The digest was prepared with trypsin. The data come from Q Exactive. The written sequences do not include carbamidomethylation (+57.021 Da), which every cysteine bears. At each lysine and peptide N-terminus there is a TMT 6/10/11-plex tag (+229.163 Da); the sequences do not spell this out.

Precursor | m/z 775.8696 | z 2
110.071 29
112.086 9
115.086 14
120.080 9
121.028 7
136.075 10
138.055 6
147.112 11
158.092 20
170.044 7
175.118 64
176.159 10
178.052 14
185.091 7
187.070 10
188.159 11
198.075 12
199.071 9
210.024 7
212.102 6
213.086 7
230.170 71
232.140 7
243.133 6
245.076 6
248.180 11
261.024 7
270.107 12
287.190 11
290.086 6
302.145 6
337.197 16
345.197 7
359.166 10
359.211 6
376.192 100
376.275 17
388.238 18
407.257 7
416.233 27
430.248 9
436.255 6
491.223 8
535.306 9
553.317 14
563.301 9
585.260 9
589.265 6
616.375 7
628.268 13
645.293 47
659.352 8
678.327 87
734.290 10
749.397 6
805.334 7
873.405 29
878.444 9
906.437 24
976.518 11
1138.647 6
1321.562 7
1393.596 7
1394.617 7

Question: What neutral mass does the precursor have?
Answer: The expression (m/z − 1.00728) × 2 evaluates to 1549.725 Da.

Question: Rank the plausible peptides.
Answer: {"GEFDVEPGDGGSR": 0.99}

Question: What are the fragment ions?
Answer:
112.086 R-NH3 immonium
120.080 F immonium
158.092 y1-NH3
175.118 y1
230.170 whole tag
270.107 int. PGD
287.190 b1
302.145 y3-NH3
359.166 y4-NH3
376.192 y4
388.238 a2
416.233 b2
491.223 y5
535.306 a3
563.301 b3
628.268 y7-NH3
645.293 y7
678.327 b4
873.405 y9
878.444 a6
906.437 b6

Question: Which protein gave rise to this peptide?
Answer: Adenylate cyclase type 3 (ADCY3, O60266), residues 466 to 478.